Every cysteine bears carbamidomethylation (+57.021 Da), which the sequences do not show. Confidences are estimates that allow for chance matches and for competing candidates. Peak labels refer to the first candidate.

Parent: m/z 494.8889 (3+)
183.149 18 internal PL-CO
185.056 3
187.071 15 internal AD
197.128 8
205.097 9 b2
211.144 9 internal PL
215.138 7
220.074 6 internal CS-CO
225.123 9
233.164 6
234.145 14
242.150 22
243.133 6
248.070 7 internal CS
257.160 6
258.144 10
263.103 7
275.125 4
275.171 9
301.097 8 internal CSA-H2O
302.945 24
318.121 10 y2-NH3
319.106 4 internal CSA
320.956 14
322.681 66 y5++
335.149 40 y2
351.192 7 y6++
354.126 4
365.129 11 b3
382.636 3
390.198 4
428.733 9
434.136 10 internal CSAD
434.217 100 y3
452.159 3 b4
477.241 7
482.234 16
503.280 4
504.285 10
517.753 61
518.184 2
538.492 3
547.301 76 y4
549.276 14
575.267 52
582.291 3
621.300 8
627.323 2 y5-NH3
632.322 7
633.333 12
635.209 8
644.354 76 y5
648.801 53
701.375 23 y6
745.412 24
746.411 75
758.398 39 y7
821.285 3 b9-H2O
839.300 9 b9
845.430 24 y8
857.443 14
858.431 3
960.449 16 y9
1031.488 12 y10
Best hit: GFCSADSGGPLVCR
Conf.: 0.99
Close rivals: none
Molecular formula: C60H95N19O21S2
Species: Homo sapiens

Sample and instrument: This one is from Homo sapiens. Sample conditions: material: exosomes (extracellular vesicles) from AML blasts; clinical group: acute myeloid leukemia; method: LC-MS/MS, Q Exactive. The proteins underwent trypsin digestion. Frag. method: HCD.